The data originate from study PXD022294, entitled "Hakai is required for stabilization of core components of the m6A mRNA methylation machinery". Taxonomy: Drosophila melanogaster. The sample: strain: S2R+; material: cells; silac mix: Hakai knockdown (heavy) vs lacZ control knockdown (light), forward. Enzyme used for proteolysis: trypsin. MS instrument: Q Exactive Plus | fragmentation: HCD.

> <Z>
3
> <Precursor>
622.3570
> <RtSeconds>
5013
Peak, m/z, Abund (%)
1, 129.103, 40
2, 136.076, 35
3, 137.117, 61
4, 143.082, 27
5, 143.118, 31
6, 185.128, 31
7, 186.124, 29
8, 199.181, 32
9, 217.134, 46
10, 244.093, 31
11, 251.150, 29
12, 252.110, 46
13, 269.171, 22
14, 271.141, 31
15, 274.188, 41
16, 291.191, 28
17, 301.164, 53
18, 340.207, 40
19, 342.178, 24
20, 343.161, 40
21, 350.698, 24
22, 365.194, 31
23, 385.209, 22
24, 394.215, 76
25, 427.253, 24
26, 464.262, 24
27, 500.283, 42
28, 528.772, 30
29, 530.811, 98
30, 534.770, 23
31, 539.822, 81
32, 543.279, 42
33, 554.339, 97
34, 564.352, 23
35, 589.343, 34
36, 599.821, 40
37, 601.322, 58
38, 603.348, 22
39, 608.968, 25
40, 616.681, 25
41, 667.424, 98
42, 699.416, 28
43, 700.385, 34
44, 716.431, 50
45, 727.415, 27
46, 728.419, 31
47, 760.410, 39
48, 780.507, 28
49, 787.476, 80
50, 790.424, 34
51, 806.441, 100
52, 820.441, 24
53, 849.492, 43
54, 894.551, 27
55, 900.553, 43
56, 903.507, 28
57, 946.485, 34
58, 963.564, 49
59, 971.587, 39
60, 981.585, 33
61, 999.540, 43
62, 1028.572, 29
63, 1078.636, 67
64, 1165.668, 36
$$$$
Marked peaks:
269.171 → y3+
340.207 → y4+
554.339 → y6+
667.424 → y7+
780.507 → y8+
894.551 → y9+
981.585 → y10+
1078.636 → y11+
539.822 → y11++
1165.668 → y12+
252.110 → b2+
365.194 → b3+
464.262 → b4+
601.322 → b5+
301.164 → b5++
700.385 → b6+
350.698 → b6++
394.215 → b7++
543.279 → b10++
599.821 → b11++
137.117 → y1-H2O+
530.811 → y11-H2O++
385.209 → b7-H2O++
534.770 → b10-NH3++
616.681 → p-NH3+++
185.128 → int. IA
251.150 → int. HI
Peptide call: NHIVHVSPSNLITIAGGK(+8) - very strong, 99%
Modified residues: a heavy SILAC label on K18; Molecular formula: C76[13C]6H137N23[15N]2O24; Monoisotopic mass: 1864.0410 Da; Matched intensity: 48%; Organism: Drosophila melanogaster; Observed mass: 1864.049 Da; Order not shown by the fragments: N1-H2, T13-I14, G16-K18